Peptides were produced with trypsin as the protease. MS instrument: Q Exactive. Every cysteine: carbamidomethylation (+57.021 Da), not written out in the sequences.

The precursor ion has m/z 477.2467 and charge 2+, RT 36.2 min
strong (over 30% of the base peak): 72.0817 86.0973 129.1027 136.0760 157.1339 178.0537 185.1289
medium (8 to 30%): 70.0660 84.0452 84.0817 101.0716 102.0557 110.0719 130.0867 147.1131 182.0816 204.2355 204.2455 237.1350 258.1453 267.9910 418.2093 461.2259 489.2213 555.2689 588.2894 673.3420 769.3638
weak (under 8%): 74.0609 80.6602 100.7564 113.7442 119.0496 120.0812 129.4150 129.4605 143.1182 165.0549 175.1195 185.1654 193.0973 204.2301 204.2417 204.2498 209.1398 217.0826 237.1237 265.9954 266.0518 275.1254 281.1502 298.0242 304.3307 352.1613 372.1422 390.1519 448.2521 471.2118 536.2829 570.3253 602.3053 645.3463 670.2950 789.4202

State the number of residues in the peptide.
Length: 8 residues.

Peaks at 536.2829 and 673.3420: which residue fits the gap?
The gap equals 137.0591 and corresponds to histidine (H), which has a residue mass of 137.0589.

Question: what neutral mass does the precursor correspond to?
The calculation (m/z − 1.00728) × 2 returns 952.479 Da.

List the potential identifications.
ALVDHHVY
Confidence: very strong
Not ruled out: none

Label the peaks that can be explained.
- immonium V, 72.0817
- immonium L/I, 86.0973
- immonium H, 110.0719
- immonium Y, 136.0760
- a2, 157.1339
- y1, 182.0816
- b2, 185.1289
- HV-CO internal, 209.1398
- HV internal, 237.1350
- HH internal, 275.1254
- y2, 281.1502
- VDH internal, 352.1613
- DHH internal, 390.1519
- y3, 418.2093
- VDHH internal, 489.2213
- b5, 536.2829
- y4, 555.2689
- a6, 645.3463
- y5, 670.2950
- b6, 673.3420
- y6, 769.3638

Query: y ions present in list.
y1, y2, y3, y4, y5 and y6.